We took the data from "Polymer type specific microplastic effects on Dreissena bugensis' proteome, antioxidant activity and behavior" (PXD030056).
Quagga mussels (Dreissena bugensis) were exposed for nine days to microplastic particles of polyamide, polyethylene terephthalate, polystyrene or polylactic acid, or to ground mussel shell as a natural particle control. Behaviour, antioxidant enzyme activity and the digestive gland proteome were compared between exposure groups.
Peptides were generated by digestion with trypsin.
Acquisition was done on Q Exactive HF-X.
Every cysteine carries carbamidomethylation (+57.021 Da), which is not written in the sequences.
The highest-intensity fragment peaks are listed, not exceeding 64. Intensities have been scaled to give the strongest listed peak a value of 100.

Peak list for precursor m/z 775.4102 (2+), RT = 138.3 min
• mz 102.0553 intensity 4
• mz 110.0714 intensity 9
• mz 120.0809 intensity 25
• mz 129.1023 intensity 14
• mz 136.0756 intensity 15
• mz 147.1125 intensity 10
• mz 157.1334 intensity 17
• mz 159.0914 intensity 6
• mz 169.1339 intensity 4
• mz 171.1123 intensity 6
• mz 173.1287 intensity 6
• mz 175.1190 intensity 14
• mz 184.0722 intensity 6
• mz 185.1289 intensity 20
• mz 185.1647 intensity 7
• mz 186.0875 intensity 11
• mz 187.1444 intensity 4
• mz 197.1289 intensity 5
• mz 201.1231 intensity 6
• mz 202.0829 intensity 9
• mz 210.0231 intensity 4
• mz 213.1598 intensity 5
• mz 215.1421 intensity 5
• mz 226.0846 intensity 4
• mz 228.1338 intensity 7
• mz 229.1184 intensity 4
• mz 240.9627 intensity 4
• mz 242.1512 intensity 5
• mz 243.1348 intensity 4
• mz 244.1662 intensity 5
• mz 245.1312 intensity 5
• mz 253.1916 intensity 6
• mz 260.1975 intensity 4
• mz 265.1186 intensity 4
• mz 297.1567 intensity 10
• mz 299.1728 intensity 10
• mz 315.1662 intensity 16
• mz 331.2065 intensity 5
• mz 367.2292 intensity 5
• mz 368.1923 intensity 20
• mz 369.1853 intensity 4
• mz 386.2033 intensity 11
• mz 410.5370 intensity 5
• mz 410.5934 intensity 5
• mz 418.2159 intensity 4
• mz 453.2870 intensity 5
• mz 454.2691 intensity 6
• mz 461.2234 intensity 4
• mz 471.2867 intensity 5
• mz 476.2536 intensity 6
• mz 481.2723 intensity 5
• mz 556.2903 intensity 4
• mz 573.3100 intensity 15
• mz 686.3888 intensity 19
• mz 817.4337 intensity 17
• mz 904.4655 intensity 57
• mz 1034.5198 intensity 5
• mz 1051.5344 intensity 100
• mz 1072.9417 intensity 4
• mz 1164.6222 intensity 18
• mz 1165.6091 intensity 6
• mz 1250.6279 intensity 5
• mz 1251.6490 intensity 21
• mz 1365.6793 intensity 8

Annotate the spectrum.
  175.1190 y1
  331.2065 y3
  573.3100 y5
  686.3888 y6
  817.4337 y7
  904.4655 y8
  1051.5344 y9
  1164.6222 y10
  1251.6490 y11
  185.1289 b2
  299.1728 b3
  386.2033 b4
  368.1923 b4-H2O
  481.2723 b5-H2O
  157.1334 a2
  173.1287 int. SL-CO
  184.0722 int. NS-H2O
  186.0875 int. QG
  201.1231 int. SL
  202.0829 int. NS
  228.1338 int. LN
  245.1312 int. ML
  297.1567 int. LNS-H2O
  315.1662 int. LNS
  120.0809 imm(F)

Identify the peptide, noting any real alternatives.
ALNSLFSMLNQGVR, 99%

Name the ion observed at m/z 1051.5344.
The ion observed at m/z 1051.5344 is y9. It represents the last 9 residues (FSMLNQGVR), charge 1+.